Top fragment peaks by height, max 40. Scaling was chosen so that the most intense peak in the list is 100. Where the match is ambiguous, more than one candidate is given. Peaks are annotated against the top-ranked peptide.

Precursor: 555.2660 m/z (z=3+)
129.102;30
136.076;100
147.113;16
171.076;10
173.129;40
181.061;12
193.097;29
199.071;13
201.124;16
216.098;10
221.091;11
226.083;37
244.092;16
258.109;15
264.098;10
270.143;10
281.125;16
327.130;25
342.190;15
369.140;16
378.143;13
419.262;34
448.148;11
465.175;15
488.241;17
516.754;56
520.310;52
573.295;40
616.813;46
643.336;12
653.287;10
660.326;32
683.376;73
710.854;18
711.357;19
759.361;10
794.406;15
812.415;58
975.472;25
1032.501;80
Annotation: y1 +K at 147.113, y4 +GSK at 419.262, y5 +T at 520.310, y6 +Y at 683.376, y6++ at 342.190, y7 +E at 812.415, y8 +Y at 975.472, y8++ at 488.241, y9 +G at 1032.501, y9++ at 516.754, y10++ +L at 573.295, y11++ +S at 616.813, y12++ +S at 660.326, y13++ +T at 710.854, b2 +EN at 244.092, y1-H2O at 129.102, y7-H2O at 794.406, y14-NH3++ at 759.361, b2-H2O at 226.083, b3-H2O at 327.130, a2 at 216.098, SL-CO internal at 173.129, GY-CO internal at 193.097, SL internal at 201.124, GY internal at 221.091, imm Y at 136.076, y13++ M+1 at 711.357
Peptide call: ENTSSLGYEYTGSKK (0.99)
Calculated mass: 1662.7737 Da; Error: +1.5 ppm; Matched intensity: 85%; Backbone bonds with an ion: 11 of 14; Taxon: Homo sapiens; Precursor neutral mass: 1662.776 Da; Order not fixed by the main ion series: E1-N2, G12-K14

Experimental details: The sample was obtained from Homo sapiens. Digestion enzyme: trypsin. Fragmented using HCD.